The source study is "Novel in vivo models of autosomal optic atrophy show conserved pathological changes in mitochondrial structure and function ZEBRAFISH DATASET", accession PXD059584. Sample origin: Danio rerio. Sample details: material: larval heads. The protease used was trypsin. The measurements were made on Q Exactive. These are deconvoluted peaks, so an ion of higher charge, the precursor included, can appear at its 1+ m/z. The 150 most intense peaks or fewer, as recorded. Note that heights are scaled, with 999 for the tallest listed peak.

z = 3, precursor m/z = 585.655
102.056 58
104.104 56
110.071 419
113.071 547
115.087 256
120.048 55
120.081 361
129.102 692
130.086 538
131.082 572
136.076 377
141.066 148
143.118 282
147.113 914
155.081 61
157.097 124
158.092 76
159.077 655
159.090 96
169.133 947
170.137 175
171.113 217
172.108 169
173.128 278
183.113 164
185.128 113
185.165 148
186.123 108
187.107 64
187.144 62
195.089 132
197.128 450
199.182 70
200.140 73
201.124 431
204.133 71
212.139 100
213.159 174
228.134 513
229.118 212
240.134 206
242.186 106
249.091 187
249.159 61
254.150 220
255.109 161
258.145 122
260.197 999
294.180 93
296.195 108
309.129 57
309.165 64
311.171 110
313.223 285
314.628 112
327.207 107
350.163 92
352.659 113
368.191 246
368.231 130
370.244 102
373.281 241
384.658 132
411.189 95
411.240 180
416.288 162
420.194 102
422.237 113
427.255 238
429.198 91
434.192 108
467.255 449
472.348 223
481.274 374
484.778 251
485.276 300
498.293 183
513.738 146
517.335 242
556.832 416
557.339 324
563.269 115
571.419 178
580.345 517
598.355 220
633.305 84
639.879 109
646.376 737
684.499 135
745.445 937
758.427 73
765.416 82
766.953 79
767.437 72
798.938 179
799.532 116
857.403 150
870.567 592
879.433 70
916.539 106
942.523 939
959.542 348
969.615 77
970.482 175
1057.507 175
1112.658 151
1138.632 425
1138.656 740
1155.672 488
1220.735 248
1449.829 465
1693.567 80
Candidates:
- GTM(ox)TAGHNVADLVVILK [0.99]
PTMs: oxidation on M3; Formula: C76H131N21O24S; Monoisotopic mass: 1753.9397 Da; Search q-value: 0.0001; Source protein: Interleukin enhancer-binding factor 2 homolog (ilf2, Q6NZ06); Residues: 111-127; Taxon: Danio rerio; Measured neutral mass: 1753.943 Da; Stretches of unproven order: G1-T2, T4-G6, H7-V9
Peak annotations: 110.071 (imm H), 129.102 (y1-H2O), 130.086 (y1-NH3), 131.082 (a2), 141.066 (b2-H2O), 147.113 (y1), 159.077 (b2), 187.144 (y3^2), 242.186 (y2-H2O), 260.197 (y2), 309.129 (GHN internal), 373.281 (y3), 384.658 (b8-H2O^2), 427.255 (DLVV internal), 434.192 (b9-H2O^2), 472.348 (y4), 571.419 (y5), 633.305 (b13-H2O^2), 684.499 (y6), 798.938 (y15^2), 799.532 (y7), 870.567 (y8), 1220.735 (y11), 1449.829 (y14)